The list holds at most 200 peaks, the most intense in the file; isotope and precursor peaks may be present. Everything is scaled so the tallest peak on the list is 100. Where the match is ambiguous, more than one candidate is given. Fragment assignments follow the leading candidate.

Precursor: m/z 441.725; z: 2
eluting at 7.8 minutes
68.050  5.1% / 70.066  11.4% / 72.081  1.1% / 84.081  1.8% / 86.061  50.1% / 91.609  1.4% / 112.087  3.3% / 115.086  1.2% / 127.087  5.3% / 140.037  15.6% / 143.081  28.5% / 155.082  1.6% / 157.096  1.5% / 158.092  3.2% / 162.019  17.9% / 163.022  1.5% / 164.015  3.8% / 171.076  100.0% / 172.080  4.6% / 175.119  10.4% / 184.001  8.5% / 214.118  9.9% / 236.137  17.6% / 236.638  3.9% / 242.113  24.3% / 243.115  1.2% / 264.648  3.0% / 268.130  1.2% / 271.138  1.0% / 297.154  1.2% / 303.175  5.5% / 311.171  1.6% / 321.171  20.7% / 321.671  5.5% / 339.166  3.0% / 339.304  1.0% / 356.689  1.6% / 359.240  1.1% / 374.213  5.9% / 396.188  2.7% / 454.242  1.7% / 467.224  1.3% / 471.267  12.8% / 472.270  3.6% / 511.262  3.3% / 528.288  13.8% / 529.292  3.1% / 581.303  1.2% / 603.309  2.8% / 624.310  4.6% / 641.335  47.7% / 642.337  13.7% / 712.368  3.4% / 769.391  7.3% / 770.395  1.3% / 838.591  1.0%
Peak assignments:
m/z 175.119: y1
m/z 303.175: y2
m/z 641.335: y6
m/z 321.171: y6^2+
m/z 242.113: b3
m/z 339.166: b4
m/z 158.092: y1-17
m/z 624.310: y6-17
m/z 214.118: a3
m/z 311.171: a4
m/z 467.224: internal-PPGSQ
m/z 70.066: immonium P
m/z 112.087: immonium R-17
m/z 243.115: b3 isotope
m/z 321.671: y6^2+ isotope
m/z 642.337: y6 isotope
Best candidate: SGPPPGSQR
Match confidence: 90%
Formula: C36H59N13O13
Matched intensity: 33%
Cleavages seen: 4 of 8
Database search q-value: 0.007
From protein: Protein NCBP2AS2 (NCBP2AS2, Q69YL0)
Protein positions: 85-93
Precursor neutral mass: 881.435 Da

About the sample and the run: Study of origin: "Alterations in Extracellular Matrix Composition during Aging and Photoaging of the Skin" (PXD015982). Sample from Homo sapiens. Sample details: material: skin, inner arm (sun-protected). The peptides result from digestion with trypsin. Acquired on LTQ Orbitrap Velos.